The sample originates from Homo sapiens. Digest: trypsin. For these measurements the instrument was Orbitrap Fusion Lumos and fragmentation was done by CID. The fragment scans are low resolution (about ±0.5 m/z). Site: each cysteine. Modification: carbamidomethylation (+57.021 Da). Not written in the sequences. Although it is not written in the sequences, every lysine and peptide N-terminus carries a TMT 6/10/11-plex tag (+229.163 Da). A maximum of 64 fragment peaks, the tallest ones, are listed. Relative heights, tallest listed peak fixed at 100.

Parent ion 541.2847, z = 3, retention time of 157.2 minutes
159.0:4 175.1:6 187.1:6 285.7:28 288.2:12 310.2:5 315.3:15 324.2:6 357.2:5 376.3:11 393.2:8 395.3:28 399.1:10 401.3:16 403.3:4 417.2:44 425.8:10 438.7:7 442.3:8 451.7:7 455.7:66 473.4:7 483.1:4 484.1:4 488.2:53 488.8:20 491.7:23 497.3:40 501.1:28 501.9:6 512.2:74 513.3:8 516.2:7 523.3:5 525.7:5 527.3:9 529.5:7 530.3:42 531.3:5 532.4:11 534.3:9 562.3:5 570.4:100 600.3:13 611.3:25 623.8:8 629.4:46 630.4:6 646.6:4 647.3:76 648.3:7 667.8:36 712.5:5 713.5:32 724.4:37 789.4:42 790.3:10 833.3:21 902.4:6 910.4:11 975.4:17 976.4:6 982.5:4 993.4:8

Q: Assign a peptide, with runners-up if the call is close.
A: GCSLWCVELIR (prob. 0.99)

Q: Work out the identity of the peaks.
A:
647.3 b4+
488.2 y7++
629.4 y5+
417.2 b5++
789.4 y6+
530.3 y4+
497.3 b6++
724.4 b10++
667.8 b9++
395.3 y6++
611.3 b8++ or y5-H2O+
833.3 b5+
975.4 y7+
401.3 y3+
315.3 y5++
288.2 y2+
790.3 y6+ M+1
534.3 b3+
993.4 b6+
516.2 b3-H2O+
648.3 b4+ M+1
175.1 y1+
630.4 y5+ M+1
976.4 y7+ M+1
531.3 y4+ M+1
159.0 W immonium

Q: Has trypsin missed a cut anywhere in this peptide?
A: No site was missed.

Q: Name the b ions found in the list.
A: b3, b4, b5, b6, b9 and b10.

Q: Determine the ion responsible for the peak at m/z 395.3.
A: m/z 395.3 is labelled y6++, which refers to the last 6 residues (CVELIR), charge 2+.

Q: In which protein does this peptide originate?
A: Queuosine 5'-phosphate N-glycosylase/hydrolase (QNG1, Q5T6V5), residues 280 to 290.